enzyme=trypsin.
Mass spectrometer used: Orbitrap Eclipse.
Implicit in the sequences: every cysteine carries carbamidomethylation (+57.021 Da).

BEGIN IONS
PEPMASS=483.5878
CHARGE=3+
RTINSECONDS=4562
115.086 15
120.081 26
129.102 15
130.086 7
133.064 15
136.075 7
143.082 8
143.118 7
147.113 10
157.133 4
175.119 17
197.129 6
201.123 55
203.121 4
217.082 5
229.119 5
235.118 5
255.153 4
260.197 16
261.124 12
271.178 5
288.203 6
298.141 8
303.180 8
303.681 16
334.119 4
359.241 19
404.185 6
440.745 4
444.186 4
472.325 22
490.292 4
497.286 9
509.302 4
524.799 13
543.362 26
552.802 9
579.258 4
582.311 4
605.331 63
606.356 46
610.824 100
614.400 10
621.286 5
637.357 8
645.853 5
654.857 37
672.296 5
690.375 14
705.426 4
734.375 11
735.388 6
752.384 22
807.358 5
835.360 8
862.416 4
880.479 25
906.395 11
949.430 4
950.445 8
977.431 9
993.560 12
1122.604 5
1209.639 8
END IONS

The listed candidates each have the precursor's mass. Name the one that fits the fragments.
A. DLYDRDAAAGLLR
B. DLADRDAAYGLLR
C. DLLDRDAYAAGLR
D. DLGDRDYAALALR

D, which is DLGDRDYAALALR. The b and y ion matches total 4 for A, 4 for B, 4 for C and 14 for D.

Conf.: 0.99
Assignments: 610.824 (y11^2), 201.123 (a2), 543.362 (y5), 472.325 (y4), 359.241 (y3), 175.119 (y1), 524.799 (y9^2), 906.395 (b8), 614.400 (y6), 977.431 (b9), 835.360 (b7), 136.075 (immonium Y), 288.203 (y2), 229.119 (b2), 672.296 (b6), 271.178 (y2-17), 582.311 (y10^2), 444.186 (internal GDRD)
Looks chimeric with: AAVSEIKDFTEIK (3+, m/z 484.26): 143.082 (b2), 147.113 (y1), 260.197 (y2), 490.292 (y4), 637.357 (y5), 752.384 (y6), 880.479 (y7), 993.560 (y8), 1122.604 (y9), 1209.639 (y10)